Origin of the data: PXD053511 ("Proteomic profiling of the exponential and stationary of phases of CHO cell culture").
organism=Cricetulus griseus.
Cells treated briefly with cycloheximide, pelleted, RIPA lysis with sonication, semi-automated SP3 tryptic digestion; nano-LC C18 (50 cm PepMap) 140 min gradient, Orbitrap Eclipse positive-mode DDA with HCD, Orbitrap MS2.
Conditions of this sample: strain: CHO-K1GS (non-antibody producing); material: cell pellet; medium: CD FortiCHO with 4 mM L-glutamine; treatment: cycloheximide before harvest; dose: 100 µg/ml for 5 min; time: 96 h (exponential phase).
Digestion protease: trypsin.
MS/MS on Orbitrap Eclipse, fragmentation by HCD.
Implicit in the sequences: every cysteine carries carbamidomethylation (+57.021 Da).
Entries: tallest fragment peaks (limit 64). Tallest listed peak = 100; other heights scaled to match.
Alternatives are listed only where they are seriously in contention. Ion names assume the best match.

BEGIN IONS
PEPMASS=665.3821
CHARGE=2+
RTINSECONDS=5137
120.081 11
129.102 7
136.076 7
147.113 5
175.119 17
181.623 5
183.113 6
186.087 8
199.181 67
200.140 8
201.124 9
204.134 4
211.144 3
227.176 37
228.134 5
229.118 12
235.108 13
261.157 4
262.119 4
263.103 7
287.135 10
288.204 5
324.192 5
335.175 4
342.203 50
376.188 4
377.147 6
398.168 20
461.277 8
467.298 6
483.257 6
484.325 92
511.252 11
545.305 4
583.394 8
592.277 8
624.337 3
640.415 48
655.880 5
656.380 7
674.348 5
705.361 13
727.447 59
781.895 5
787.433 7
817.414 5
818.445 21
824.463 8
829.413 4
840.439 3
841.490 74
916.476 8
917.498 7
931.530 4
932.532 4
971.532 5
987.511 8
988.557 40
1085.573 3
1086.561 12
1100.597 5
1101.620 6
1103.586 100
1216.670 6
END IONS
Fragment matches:
m/z 175.119: y1+ +R
m/z 288.204: y2+ +L
m/z 484.325: y4+ +PV
m/z 583.394: y5+ +V
m/z 640.415: y6+ +G
m/z 727.447: y7+ +S
m/z 841.490: y8+ +N
m/z 988.557: y9+ +F
m/z 1103.586: y10+ +D
m/z 1216.670: y11+ +L
m/z 227.176: b2+ +LL
m/z 342.203: b3+ +D
m/z 467.298: y4-NH3+
m/z 824.463: y8-NH3+
m/z 971.532: y9-NH3+
m/z 1085.573: y10-H2O+
m/z 1086.561: y10-NH3+
m/z 324.192: b3-H2O+
m/z 829.413: b8-NH3+
m/z 199.181: a2+
m/z 656.380: p-H2O++
m/z 235.108: int(DF-CO)
m/z 262.119: int(FN)
m/z 263.103: int(DF)
m/z 376.188: int(LDF)
m/z 377.147: int(DFN)
m/z 120.081: Imm-F
First choice: LLDFNSGVPVLR
Conf.: firm
Other candidates: nothing close
Monoisotopic mass: 1328.7452 Da
Error: +3.3 ppm
Matched intensity: 73%
Bonds covered: 10 of 11
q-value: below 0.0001
Order not shown by the fragments: P9-V10
Likely also present: EVLAELEALEGR/2 at m/z 664.86, with b2+ 229.118, y5+ 545.305, y6+ 674.348, y7+ 787.433, y8+ 916.476, y9+ 987.511, y10+ 1100.597